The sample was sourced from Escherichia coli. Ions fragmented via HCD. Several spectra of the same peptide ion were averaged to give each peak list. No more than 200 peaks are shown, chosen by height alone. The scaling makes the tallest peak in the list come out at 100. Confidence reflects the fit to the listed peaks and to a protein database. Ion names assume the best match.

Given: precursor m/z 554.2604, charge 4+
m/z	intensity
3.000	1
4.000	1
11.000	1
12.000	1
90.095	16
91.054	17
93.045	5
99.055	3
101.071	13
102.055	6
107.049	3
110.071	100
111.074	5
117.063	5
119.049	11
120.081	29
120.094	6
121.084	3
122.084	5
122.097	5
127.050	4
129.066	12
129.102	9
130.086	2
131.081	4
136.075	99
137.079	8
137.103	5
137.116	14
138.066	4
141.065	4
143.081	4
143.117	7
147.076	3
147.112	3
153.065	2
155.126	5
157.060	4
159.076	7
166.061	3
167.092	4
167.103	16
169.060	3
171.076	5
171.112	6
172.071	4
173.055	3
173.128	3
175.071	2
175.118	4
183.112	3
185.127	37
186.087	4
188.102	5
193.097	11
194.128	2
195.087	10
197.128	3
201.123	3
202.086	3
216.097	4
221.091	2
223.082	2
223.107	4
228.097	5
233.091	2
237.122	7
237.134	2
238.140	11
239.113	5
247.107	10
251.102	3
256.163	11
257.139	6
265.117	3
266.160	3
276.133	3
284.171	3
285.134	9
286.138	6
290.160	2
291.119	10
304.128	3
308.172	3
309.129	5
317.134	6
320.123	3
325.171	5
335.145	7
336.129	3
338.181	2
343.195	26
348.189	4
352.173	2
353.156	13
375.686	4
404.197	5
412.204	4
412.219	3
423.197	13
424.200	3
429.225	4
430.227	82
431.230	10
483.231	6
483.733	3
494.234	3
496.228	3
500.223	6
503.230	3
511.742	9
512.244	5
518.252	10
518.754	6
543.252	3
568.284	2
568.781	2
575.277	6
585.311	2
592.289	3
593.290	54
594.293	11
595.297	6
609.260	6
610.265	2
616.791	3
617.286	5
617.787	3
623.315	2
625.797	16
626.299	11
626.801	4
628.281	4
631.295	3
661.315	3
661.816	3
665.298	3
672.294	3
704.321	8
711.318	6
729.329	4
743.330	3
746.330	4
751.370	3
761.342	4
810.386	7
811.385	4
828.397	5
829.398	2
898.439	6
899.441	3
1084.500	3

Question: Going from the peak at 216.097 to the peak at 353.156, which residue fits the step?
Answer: Spacing 137.059 -> histidine (H), residue mass 137.059.

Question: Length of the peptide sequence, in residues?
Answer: 20 residues.

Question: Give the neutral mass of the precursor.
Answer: The m/z less the proton mass (1.00728), all multiplied by 4, is 2213.012 Da.

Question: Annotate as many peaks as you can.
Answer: 185.127 is y1; 256.163 is y2; 343.195 is y3; 430.227 is y4; 593.290 is y5; 216.097 is b2; 353.156 is b3; 500.223 is b4; 628.281 is b5; 729.329 is b6; 828.397 is b7; 483.231 is b8^2; 511.742 is b9^2; 568.284 is b10^2; 625.797 is b11^2; 661.315 is b12^2; 412.219 is y4-18; 575.277 is y5-18; 704.321 is y6-17; 352.173 is y6-18^2; 761.342 is y7-17; 335.145 is b3-18; 336.129 is b3-17; 711.318 is b6-18; 810.386 is b7-18; 503.230 is b9-17^2; 616.791 is b11-18^2; 617.286 is b11-17^2; 188.102 is a2; 131.081 is internal-SA-28; 141.065 is internal-SA-18; 143.117 is internal-GL-28; 147.076 is internal-SS-28; 157.060 is internal-SS-18; 159.076 is internal-SA; 167.092 is internal-HG-28; 171.112 is internal-GL; 173.055 is internal-DG; 173.128 is internal-TV-28; 175.071 is internal-SS; 183.112 is internal-TV-18; 186.087 is internal-GQ; 195.087 is internal-HG; 201.123 is internal-TV; 223.107 is internal-YS-28; 233.091 is internal-YS-18; 237.134 is internal-VH; 239.113 is internal-TH; 251.102 is internal-YS; 257.139 is internal-HF-28; 276.133 is internal-FQ; 285.134 is internal-HF; 286.138 is internal-GLD; 308.172 is internal-HGL; 338.181 is internal-TVH; 423.197 is internal-HGLD; 101.071 is imm. Q; 110.071 is imm. H; 120.081 is imm. F; 136.075 is imm. Y; 111.074 is imm. H+i; 121.084 is imm. F+i; 137.079 is imm. Y+i; 424.200 is internal-HGLD+i; 431.230 is y4+i; 483.733 is b8^2+i; 512.244 is b9^2+i; 568.781 is b10^2+i; 594.293 is y5+i; 595.297 is y5+2i; 617.787 is b11-17^2+i; 626.299 is b11^2+i; 626.801 is b11^2+2i; 661.816 is b12^2+i; 811.385 is b7-18+i; 829.398 is b7+i

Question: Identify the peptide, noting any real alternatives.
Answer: NTHFQTVHGLDADGQYSSAR[Label:13C(6)15N(4)] (prob. 99%)

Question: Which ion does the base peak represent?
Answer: m/z 110.071 is imm. H: the immonium ion of histidine.

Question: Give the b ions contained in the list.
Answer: b2, b3, b4, b5, b6, b7, b8, b9, b10, b11 and b12.

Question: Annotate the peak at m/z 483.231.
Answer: Ion: b8^2. m/z: 483.231. Corresponds to the first 8 residues (NTHFQTVH), charge 2+.